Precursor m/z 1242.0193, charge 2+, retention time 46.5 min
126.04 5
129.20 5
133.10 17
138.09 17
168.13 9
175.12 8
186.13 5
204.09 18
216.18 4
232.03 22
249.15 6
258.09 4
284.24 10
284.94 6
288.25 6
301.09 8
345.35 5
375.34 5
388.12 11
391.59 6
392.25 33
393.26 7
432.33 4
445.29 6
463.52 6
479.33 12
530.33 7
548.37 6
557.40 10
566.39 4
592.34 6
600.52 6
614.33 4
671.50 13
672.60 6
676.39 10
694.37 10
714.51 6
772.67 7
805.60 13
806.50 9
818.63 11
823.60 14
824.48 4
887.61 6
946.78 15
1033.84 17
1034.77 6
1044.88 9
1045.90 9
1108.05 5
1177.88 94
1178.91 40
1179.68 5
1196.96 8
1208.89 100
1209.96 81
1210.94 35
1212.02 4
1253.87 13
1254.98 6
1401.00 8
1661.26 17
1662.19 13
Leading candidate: C(cam)AC(cam)SSQEPYFGYSGAFNC(cam)LHK
Assignment confidence: 99%
Precursor mass error: +4.0 ppm | Bonds covered: 14 of 20 | Precursor neutral mass: 2482.024 Da | Stretches of unproven order: C1-A2, P8-Y9, G11-Y12, G14-A15, C18-L19, H20-K21
Peak identities:
ion	m/z
y1-18	129.20
a1	133.10
a2	204.09
b2	232.03
y2	284.24
b3	392.25
b3 iso1	393.26
b4	479.33
b5-18	548.37
y4	557.40
b5	566.39
y5	671.50
y5 iso1	672.60
b6-18	676.39
b6	694.37
b7-18	805.60
y6	818.63
b7	823.60
b7 iso1	824.48
y8	946.78
y9	1033.84
y9 iso1	1034.77
y11	1253.87
y11 iso1	1254.98
y12	1401.00

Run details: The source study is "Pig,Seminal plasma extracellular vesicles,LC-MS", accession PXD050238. The biological material was derived from Sus scrofa domesticus. Sample details: strain: Yorkshire; material: seminal plasma extracellular vesicles; extract: ultracentrifugation-isolated vesicles, urea lysis, FASP trypsin digest. Enzymatic digestion was performed using trypsin. The mass spectrometer used was Orbitrap Fusion, with HCD as the fragmentation method. Low-resolution MS/MS; allow 0.5 m/z on fragment masses.